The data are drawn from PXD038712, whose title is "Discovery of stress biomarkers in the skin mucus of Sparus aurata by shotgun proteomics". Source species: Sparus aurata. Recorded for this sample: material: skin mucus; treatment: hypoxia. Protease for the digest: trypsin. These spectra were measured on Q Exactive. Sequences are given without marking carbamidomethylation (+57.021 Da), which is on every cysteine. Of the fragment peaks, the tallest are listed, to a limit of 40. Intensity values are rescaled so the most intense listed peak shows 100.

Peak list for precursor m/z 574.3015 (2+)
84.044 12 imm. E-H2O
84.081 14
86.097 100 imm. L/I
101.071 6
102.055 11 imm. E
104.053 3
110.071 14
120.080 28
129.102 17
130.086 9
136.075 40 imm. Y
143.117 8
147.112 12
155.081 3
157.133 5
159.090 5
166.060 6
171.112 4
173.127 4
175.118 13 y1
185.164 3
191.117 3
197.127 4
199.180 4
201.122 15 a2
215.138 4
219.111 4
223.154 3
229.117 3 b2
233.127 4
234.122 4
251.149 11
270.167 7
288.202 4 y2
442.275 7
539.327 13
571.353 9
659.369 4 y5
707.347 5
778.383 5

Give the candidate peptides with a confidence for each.
DLPYLEELR - probable

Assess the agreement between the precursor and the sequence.
The mass error is -3.2 ppm, as the calculated m/z is 574.3033.